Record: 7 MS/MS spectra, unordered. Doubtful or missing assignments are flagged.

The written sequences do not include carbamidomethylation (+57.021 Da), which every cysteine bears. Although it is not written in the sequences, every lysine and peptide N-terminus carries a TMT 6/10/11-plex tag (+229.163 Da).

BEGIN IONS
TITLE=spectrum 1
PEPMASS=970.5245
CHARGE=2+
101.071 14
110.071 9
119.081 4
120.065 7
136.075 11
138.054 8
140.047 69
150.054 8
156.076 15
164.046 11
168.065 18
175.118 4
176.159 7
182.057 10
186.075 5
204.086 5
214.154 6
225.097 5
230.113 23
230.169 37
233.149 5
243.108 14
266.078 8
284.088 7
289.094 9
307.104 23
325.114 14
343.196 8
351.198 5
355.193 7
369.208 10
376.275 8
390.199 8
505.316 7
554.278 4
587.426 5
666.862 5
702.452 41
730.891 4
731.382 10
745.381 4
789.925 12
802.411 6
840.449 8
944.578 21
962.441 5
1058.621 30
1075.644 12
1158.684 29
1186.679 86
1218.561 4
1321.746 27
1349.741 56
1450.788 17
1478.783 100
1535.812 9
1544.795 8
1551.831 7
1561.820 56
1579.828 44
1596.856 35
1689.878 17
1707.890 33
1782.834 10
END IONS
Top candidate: KDIENQYETQIT (almost certain, 99%)
Mods: only the fixed ones
Backbone bonds with an ion: 10 of 11
Annotation:
101.071 Q immonium
120.065 y1
136.075 Y immonium
230.113 internal-TQ
230.169 intact tag
233.149 y2
243.108 internal-NQ
343.196 y3-H2O
587.426 b1
666.862 b7-NH3 2+
702.452 b2
730.891 b8-H2O 2+
731.382 b8-NH3 2+
944.578 b4
1058.621 b5
1158.684 a6
1186.679 b6
1321.746 a7
1349.741 b7
1450.788 a8
1478.783 b8
1551.831 a9
1561.820 b9-H2O
1579.828 b9
1689.878 b10-H2O
1707.890 b10

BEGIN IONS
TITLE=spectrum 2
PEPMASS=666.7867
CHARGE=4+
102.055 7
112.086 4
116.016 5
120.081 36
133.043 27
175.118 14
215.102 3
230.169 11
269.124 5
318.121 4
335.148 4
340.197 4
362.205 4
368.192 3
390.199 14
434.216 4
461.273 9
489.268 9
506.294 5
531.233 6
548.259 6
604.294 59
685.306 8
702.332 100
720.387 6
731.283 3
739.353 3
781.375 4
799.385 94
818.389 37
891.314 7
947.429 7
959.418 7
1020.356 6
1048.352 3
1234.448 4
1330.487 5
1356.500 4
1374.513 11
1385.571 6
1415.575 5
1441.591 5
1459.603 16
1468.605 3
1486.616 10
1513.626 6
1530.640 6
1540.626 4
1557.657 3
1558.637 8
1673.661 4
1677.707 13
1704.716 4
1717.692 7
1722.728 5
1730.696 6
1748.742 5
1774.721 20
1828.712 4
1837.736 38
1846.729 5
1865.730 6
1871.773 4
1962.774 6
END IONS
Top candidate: unidentified

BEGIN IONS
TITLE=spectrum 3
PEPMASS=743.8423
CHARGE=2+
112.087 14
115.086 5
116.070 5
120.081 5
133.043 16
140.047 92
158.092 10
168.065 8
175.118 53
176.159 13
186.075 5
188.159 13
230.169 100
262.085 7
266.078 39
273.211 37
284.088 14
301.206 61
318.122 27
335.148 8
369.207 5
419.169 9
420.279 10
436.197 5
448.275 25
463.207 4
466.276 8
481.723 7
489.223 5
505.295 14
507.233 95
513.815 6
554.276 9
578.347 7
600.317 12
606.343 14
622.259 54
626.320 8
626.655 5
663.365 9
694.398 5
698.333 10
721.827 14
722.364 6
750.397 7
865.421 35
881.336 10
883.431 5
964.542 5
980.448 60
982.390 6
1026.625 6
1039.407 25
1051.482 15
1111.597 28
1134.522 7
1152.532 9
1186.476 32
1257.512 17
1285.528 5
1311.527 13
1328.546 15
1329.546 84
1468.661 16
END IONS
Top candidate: AFGTGSDDATCR (almost certain, 99%)
Mods: only the fixed ones
Backbone bonds with an ion: 11 of 11
Annotation:
112.087 R-NH3 immonium
120.081 F immonium
133.043 C(cam) immonium
158.092 y1-NH3
175.118 y1
230.169 intact tag
262.085 internal-TC
273.211 a1
301.206 b1
318.122 y2-NH3
335.148 y2
419.169 y3-NH3
420.279 a2
436.197 y3
448.275 b2
489.223 y4-H2O
505.295 b3
507.233 y4
578.347 a4
606.343 b4
622.259 y5
663.365 b5
750.397 b6
865.421 b7
881.336 y8
980.448 b8
982.390 y9
1039.407 y10
1051.482 b9
1134.522 b10-H2O
1152.532 b10
1186.476 y11

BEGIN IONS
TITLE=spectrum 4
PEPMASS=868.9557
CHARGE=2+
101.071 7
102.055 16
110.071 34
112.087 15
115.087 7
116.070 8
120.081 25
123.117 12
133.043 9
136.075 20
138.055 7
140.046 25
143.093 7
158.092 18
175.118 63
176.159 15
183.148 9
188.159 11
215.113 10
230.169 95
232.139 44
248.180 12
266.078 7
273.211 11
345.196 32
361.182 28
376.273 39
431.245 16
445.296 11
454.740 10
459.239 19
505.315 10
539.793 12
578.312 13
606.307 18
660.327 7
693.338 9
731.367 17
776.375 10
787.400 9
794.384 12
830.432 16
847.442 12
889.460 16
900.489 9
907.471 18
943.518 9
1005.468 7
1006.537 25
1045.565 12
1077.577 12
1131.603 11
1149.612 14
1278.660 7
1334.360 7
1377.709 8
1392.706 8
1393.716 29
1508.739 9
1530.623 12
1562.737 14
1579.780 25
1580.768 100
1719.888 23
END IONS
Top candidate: DNFSTIVAAVEEGR (almost certain, 99%)
Mods: only the fixed ones
Backbone bonds with an ion: 11 of 13
Annotation:
102.055 E immonium
112.087 R-NH3 immonium
120.081 F immonium
158.092 y1-NH3
175.118 y1
215.113 y2-NH3
230.169 intact tag
232.139 y2
345.196 b1
361.182 y3
431.245 a2
459.239 b2
578.312 a3
606.307 b3
660.327 y6
693.338 b4
731.367 y7
776.375 b5-H2O
794.384 b5
830.432 y8
889.460 b6-H2O
907.471 b6
943.518 y9
1006.537 b7
1077.577 b8
1131.603 y11
1278.660 y12
1392.706 y13

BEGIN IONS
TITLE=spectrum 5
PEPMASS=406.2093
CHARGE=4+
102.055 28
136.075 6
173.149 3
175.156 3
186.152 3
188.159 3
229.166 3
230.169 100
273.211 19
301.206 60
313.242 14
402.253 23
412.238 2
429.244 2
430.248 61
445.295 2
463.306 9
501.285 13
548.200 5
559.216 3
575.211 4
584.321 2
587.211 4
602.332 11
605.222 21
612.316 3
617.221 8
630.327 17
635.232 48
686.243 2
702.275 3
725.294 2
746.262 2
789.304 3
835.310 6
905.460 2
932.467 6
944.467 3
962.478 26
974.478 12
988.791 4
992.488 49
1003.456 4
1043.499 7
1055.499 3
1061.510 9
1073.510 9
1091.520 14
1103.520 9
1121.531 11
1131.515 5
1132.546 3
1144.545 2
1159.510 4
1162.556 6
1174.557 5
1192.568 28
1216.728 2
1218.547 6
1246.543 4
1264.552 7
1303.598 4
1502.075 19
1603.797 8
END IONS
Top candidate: no reliable match

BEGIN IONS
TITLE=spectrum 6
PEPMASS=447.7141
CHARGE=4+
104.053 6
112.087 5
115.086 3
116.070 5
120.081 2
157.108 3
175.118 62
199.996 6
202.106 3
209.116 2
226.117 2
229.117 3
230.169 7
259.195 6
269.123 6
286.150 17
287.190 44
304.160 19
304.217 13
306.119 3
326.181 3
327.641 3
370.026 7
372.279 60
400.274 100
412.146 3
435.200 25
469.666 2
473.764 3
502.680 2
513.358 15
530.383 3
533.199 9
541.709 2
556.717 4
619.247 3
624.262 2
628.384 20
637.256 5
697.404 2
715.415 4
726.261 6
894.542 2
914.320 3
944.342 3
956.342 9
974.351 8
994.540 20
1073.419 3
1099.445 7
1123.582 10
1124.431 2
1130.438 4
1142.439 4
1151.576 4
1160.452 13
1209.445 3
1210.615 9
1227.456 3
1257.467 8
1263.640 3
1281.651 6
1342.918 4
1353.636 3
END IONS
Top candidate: GILDSVGIESDMER with a calcium ion in place of two protons (+37.947 Da); the site is not settled (highly likely, 90%)
Annotation:
104.053 M immonium
112.087 R-NH3 immonium
157.108 y1-H2O
175.118 y1
229.117 internal-LD
230.169 intact tag
259.195 a1
286.150 y2-H2O
287.190 b1
304.160 y2
372.279 a2
400.274 b2
435.200 y3
513.358 b3
533.199 y4-NH3
619.247 y5-H2O
628.384 b4
637.256 y5
697.404 b5-H2O
715.415 b5
956.342 y8-H2O
974.351 y8
1073.419 y9
1123.582 a9
1142.439 y10-H2O
1151.576 b9
1160.452 y10
1257.467 y11-H2O
1353.636 b11

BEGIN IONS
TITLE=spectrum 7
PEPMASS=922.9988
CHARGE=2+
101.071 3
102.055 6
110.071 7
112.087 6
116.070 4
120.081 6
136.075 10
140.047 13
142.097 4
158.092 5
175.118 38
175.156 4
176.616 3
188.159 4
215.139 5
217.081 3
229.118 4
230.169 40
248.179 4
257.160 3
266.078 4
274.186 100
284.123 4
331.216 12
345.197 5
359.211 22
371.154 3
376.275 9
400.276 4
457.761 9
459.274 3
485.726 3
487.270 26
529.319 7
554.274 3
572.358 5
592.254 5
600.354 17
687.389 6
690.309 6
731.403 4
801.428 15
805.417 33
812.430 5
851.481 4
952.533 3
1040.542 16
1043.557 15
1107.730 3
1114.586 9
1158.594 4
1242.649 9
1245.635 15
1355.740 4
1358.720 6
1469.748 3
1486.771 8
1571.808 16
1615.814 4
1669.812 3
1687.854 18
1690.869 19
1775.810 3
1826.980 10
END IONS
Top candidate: EQISNLEAQITDVR (almost certain, 99%)
Mods: only the fixed ones
Backbone bonds with an ion: 11 of 13
Annotation:
101.071 Q immonium
102.055 E immonium
112.087 R-NH3 immonium
158.092 y1-NH3
175.118 y1
215.139 internal-IT
217.081 internal-TD
230.169 intact tag
257.160 y2-NH3
274.186 y2
331.216 a1
359.211 b1
459.274 a2
487.270 b2
572.358 a3
600.354 b3
687.389 b4
731.403 y6
801.428 b5
1043.557 b7
1114.586 b8
1158.594 y10
1242.649 b9
1245.635 y11
1355.740 b10
1358.720 y12
1469.748 y13-NH3
1486.771 y13
1571.808 b12

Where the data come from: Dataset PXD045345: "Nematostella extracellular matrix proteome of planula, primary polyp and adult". In terms of species, the sample is from Nematostella vectensis. Digestion was done with trypsin. Analysis was carried out on Q Exactive.